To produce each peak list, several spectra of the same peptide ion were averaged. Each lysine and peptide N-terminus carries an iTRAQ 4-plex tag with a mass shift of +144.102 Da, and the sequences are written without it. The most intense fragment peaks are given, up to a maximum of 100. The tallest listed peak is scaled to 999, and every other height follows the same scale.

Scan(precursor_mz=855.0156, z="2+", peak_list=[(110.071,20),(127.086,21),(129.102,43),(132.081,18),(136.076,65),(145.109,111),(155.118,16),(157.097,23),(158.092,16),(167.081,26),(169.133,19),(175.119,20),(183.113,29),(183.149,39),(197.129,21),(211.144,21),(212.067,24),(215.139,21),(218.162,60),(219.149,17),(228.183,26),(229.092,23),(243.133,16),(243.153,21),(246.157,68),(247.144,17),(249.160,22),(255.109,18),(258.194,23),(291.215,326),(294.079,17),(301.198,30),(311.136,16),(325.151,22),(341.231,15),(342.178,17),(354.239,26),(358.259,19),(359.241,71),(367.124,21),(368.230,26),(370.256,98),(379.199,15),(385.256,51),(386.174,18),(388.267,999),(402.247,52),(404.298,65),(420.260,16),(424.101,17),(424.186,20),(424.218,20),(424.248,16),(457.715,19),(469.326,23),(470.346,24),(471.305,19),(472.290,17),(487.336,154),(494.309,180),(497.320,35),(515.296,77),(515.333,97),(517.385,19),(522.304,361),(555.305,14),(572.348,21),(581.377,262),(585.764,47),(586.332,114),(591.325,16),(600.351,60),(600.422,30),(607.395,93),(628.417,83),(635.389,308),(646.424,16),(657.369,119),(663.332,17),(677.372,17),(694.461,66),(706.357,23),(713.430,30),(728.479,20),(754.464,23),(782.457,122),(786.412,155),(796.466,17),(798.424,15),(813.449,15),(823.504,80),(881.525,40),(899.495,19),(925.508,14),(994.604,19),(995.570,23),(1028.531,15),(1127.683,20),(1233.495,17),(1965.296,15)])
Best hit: TIYLFVNNIVPK
Match confidence: 0.99
PTMs: only the fixed ones
Formula: C77[13C]6H133N17[15N]2O19
Calculated monoisotopic mass: 1708.0167 Da
Cleavages seen: 11 of 11
Residues whose order the peaks leave open: none
Fragment annotation: 136.08 imm(Y); 145.11 intact tag; 169.13 int VP-CO; 197.13 int VP; 218.16 a1; 219.15 int FV-CO; 229.09 int NN; 246.16 b1; 247.14 int FV; 291.22 y1; 341.23 b2-H2O; 342.18 int NNI; 359.24 b2; 370.26 y2-H2O; 388.27 y2; 424.22 int YLF; 469.33 y3-H2O; 487.34 y3; 494.31 a3; 522.30 b3; 600.42 y4; 607.40 a4; 635.39 b4; 754.46 a5; 782.46 b5; 881.53 b6; 995.57 b7

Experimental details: Origin (species): Plasmodium falciparum. Ion dissociation was performed by HCD.